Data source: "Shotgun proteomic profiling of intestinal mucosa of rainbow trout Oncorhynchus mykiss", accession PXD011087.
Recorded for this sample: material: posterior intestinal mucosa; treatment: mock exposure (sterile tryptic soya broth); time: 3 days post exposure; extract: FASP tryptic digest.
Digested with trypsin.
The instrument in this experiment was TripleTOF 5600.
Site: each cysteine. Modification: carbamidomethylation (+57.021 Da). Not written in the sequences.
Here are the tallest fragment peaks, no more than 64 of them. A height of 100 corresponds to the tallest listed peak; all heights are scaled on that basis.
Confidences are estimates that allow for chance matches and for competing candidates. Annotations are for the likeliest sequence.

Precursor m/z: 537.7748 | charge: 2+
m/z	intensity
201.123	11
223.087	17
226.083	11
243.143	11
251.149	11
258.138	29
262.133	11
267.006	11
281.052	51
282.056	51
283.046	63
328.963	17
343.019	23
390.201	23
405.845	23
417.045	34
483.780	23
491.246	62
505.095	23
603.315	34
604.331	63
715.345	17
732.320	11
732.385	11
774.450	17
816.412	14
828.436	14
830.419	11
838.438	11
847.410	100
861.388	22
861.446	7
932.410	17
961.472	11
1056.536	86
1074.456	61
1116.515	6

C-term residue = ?
Lysine, i.e. K.

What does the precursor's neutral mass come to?
Using (m/z − 1.00728) × 2, the mass is 1073.535 Da.

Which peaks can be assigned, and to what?
390.201 -> y3, 491.246 -> y4, 604.331 -> y5, 732.385 -> y6, 847.410 -> y7

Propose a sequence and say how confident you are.
QVDQLTNEK [confident, 99%]

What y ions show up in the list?
y3, y4, y5, y6 and y7.